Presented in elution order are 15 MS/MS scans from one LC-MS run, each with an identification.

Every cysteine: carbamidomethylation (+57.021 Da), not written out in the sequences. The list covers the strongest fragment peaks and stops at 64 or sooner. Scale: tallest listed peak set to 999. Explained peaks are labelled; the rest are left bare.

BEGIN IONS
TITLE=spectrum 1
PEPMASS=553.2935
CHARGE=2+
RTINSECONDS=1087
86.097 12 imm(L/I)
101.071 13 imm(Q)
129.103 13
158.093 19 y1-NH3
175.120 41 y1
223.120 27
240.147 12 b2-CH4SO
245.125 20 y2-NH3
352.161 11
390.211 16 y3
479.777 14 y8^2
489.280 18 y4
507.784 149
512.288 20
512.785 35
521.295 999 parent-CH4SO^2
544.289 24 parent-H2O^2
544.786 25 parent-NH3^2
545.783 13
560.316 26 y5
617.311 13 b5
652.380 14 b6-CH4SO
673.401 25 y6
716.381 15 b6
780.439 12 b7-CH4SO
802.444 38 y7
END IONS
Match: M(+15.99)RELAVQSR
Conf.: 0.99

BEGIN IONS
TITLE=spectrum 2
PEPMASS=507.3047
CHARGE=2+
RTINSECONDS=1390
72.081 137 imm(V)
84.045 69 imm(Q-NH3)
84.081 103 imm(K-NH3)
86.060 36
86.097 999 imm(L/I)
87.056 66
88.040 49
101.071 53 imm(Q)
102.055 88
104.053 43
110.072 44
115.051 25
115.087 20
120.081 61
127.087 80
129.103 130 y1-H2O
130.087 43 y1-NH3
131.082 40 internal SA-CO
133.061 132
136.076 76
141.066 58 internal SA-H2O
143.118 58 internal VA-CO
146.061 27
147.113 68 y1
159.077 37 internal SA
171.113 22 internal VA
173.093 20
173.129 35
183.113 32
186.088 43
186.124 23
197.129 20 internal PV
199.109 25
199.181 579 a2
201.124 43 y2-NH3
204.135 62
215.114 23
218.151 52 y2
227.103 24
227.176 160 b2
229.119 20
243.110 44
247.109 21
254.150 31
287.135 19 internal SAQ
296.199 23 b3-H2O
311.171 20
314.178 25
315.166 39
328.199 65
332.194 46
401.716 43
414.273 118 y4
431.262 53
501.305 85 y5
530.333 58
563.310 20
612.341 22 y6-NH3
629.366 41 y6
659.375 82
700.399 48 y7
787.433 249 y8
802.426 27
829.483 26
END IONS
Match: LLSAQSPVAK
Conf.: 0.99
Probably mixed in: GGAGLEVVQGK, 2+, precursor 507.78. Ions: b2 at 115.051, b3 at 186.088, y2 at 204.135, b4 at 243.110, y3 at 332.194, y4 at 431.262, y5 at 530.333, y6 at 659.375, y8 at 829.483

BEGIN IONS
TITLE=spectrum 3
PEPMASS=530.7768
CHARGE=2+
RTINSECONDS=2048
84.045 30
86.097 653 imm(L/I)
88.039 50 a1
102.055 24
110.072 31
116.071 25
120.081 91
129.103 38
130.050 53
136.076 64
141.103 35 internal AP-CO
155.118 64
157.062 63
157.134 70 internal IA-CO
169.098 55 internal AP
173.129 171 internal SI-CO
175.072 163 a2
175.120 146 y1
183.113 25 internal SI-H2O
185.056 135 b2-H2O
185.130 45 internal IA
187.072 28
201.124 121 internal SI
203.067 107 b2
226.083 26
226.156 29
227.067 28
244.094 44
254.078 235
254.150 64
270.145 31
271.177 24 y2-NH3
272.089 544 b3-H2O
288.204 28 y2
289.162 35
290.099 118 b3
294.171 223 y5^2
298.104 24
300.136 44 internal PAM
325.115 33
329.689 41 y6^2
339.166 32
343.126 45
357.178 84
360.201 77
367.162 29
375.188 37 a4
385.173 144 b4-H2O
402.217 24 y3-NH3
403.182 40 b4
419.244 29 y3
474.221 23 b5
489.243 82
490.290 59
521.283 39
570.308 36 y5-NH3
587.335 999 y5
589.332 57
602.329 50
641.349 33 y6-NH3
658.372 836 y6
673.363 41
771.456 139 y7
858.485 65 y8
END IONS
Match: DSSIAPAMIR
Conf.: 0.99
Probably mixed in: AVAHQPISIAIEAGGR, 3+, precursor 530.63. Ions: y3 at 289.162, y4 at 360.201, y5 at 489.243, y6 at 602.329, y7 at 673.363

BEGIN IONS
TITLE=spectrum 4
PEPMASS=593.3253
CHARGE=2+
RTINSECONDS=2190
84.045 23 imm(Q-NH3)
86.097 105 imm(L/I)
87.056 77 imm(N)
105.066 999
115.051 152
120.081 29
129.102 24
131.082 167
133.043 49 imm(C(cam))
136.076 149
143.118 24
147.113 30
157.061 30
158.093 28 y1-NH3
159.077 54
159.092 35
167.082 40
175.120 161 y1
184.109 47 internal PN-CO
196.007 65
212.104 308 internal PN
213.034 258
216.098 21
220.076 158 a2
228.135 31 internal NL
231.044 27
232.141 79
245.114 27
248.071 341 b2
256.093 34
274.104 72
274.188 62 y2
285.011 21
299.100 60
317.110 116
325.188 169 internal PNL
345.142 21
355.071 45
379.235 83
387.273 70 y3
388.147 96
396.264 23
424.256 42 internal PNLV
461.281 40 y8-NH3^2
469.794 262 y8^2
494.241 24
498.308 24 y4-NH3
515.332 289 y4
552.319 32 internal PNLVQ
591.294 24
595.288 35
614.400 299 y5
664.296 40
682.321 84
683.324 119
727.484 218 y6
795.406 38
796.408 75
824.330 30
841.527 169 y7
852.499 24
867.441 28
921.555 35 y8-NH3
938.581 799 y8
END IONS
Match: SCPNLVQIVR
Conf.: 0.99

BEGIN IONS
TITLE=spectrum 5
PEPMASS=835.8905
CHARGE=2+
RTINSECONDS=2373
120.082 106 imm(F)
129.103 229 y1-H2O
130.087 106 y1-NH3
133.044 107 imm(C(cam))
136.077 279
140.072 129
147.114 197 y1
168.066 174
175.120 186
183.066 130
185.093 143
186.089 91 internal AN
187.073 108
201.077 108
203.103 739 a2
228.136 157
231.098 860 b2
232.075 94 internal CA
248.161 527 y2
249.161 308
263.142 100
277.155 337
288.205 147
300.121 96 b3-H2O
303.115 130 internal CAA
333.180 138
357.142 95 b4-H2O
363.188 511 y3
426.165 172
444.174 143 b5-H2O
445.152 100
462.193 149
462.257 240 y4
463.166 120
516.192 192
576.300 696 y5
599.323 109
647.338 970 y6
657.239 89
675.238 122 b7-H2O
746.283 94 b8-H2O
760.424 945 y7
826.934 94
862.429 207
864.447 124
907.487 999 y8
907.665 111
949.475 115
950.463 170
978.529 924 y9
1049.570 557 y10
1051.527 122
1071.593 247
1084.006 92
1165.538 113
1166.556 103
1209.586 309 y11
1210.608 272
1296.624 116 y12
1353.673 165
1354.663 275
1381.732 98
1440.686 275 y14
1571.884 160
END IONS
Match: TESGSCAAFLANVDTK
Conf.: 0.99

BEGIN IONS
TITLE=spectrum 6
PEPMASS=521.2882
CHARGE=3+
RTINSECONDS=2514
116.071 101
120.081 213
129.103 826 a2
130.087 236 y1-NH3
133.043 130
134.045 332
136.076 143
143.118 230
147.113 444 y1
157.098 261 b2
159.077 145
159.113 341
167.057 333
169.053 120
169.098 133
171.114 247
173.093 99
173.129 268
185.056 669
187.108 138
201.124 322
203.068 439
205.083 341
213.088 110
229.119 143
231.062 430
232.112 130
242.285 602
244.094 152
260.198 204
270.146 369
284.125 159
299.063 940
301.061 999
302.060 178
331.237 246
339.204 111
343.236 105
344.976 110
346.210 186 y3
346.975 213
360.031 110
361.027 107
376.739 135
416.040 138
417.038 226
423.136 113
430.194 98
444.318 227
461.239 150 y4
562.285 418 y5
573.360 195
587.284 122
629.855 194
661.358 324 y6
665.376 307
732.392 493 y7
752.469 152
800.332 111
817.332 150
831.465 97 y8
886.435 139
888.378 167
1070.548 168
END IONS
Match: GVVSLSSTVAVTDAQK
Conf.: 0.99

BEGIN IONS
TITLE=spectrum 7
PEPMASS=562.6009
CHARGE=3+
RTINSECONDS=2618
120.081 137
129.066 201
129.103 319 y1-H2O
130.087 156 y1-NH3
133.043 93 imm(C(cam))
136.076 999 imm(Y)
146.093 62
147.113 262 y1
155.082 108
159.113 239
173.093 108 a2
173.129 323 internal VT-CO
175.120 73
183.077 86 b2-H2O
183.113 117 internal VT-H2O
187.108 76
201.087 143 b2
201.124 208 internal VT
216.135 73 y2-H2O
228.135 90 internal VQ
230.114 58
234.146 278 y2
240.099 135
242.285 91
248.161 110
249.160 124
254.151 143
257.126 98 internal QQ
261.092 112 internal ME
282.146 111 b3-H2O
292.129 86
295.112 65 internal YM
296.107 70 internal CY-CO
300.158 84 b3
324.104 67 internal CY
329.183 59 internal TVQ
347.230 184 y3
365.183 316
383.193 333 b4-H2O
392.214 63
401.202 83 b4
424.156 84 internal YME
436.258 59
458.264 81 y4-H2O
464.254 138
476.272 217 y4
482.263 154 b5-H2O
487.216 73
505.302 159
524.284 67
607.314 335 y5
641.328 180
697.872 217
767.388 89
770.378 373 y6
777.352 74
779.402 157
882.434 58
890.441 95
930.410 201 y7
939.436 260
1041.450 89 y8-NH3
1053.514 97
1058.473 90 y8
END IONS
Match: EAVTVQQCYMELSK
Conf.: 0.99

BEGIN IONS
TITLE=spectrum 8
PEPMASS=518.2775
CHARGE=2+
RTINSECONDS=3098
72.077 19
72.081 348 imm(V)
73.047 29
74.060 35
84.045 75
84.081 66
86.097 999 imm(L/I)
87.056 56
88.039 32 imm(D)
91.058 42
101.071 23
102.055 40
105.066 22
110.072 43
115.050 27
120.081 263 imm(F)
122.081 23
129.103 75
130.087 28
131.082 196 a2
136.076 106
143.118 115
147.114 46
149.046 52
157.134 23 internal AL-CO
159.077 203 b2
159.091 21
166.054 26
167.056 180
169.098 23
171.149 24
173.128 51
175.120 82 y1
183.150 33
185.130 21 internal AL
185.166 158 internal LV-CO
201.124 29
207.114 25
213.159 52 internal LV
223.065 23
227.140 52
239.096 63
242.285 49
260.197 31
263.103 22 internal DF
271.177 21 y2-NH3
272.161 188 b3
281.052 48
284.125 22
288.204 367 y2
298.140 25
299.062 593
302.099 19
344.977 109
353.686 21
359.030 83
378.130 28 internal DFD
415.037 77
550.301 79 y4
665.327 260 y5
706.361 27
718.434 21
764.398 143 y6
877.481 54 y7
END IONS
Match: SALVDFDLR
Conf.: 0.99

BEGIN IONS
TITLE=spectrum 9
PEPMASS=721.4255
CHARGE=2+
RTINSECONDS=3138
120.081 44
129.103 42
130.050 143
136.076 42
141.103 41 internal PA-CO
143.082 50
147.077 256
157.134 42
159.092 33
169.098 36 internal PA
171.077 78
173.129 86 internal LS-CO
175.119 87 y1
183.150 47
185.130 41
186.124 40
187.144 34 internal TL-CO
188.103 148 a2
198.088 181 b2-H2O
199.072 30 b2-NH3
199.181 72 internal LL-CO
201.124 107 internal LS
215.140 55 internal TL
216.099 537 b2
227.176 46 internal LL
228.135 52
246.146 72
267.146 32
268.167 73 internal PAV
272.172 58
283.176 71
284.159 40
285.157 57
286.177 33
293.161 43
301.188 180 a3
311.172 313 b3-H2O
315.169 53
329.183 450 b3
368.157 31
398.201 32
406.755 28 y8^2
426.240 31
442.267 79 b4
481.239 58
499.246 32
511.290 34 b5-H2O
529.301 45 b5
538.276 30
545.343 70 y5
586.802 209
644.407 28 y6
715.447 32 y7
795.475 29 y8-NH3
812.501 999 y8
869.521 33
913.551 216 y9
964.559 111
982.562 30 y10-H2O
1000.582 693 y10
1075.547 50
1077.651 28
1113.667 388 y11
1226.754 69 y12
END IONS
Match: NTLLSTPAVSAVIR
Conf.: 0.99

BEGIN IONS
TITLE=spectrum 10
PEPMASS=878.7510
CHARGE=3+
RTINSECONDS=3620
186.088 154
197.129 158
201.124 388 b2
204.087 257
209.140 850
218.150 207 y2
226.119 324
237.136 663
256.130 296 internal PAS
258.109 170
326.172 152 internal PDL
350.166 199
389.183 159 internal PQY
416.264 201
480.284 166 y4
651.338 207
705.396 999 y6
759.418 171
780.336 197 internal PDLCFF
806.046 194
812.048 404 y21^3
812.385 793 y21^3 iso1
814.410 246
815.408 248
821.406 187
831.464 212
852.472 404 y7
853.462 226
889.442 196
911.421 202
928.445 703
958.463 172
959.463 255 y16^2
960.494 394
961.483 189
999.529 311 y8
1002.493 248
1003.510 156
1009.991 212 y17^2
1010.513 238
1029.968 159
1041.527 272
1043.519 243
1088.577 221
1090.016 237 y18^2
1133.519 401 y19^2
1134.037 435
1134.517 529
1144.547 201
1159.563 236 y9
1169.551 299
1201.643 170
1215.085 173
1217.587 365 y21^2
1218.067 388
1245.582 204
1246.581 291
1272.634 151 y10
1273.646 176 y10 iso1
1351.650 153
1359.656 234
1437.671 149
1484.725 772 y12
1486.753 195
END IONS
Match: SLPASCTSSMKPDLCFFPQYVAK
Conf.: 0.99

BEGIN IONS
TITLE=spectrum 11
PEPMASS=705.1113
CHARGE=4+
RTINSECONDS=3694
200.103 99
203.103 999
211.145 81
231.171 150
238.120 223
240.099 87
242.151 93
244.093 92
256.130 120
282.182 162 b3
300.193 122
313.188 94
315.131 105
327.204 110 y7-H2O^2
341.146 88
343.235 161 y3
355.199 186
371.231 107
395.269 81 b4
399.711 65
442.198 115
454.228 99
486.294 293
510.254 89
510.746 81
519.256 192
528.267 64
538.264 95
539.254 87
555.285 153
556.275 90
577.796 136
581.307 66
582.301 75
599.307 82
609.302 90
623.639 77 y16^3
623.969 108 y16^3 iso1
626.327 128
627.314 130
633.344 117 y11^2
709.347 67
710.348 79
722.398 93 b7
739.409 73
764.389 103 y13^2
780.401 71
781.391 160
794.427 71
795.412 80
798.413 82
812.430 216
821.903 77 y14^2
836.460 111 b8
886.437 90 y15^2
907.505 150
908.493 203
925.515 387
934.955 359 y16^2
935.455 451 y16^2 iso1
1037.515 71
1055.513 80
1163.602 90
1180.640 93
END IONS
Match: APILPTENLPEDFDWRDHGAVTPVK
Conf.: 0.90

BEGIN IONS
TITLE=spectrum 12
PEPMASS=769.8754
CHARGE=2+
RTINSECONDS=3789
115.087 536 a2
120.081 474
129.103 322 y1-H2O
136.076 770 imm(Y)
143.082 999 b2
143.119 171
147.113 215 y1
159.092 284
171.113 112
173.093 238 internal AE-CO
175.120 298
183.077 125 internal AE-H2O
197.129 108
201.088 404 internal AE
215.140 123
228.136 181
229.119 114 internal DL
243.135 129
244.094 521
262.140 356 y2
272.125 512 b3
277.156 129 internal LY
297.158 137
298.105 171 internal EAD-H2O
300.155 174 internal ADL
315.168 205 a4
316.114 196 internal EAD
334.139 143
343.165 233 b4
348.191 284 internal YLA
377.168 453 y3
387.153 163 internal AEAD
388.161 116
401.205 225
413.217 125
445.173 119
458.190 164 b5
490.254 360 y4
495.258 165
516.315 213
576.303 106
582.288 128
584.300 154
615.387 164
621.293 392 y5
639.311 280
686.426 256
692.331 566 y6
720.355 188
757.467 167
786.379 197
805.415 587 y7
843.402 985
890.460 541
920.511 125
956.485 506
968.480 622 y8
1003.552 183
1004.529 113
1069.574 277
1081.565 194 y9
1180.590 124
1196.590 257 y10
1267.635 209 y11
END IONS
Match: AAEADLYLAMIDDK
Conf.: 0.99

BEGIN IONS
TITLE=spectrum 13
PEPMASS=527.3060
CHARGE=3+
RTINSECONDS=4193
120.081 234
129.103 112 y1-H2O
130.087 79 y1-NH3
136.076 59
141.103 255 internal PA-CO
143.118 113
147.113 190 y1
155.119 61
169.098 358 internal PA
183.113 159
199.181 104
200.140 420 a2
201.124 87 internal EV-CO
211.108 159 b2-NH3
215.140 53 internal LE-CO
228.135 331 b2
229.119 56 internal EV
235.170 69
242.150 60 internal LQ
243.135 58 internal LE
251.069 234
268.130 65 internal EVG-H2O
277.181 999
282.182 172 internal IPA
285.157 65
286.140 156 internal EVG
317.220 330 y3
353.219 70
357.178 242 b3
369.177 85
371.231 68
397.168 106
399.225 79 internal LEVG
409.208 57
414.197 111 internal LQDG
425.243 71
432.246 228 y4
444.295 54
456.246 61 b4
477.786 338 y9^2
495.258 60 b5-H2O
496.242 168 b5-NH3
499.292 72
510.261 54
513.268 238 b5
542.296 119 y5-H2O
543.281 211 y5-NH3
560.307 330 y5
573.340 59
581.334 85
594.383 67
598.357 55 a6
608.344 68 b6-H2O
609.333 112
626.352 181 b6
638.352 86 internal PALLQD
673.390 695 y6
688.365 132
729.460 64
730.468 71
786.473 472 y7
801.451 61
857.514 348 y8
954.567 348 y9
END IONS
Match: NLEVGIPALLQDGIK
Conf.: 0.99
Probably mixed in: CSDVGIFIDELGVR, 3+, precursor 527.26. Ions: y4 at 444.295, y5 at 573.340, y6 at 688.365, y7 at 801.451

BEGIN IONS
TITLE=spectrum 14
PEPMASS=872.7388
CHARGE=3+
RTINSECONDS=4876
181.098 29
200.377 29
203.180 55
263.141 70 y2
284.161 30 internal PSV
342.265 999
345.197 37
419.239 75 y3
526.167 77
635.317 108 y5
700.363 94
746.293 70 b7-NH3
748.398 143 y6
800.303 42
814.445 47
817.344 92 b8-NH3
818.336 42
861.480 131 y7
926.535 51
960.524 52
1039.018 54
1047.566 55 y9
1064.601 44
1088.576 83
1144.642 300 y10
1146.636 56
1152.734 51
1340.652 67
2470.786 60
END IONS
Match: CNNGGFLAICSYDPSVILSERPF
Conf.: 0.90

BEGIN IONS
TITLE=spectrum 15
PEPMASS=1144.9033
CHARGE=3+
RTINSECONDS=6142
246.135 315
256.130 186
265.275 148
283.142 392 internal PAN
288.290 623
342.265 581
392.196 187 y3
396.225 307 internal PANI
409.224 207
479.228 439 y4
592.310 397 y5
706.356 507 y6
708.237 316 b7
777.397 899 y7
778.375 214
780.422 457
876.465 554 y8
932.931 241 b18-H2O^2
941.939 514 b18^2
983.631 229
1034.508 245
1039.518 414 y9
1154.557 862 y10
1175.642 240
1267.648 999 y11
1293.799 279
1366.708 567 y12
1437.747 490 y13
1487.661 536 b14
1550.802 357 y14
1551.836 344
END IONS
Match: SDESSSDPKPTLNEPANILAVLDYVANLSNMK
Conf.: 0.90

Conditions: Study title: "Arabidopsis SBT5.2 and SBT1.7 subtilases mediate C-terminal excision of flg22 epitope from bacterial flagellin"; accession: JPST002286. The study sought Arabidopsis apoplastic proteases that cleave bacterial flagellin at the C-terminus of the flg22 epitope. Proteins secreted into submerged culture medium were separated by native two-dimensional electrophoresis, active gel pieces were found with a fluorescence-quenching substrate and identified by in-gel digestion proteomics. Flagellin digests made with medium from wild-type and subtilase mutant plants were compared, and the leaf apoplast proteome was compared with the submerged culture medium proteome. Conditions of this sample: organism: Arabidopsis thaliana; strain: Columbia; material: submerged culture medium; genotype: wild type; medium: B5 liquid medium with 1% sucrose; extract: Lys-C/trypsin digest. Proteolysis: trypsin. Spectra were recorded on Q Exactive using HCD fragmentation.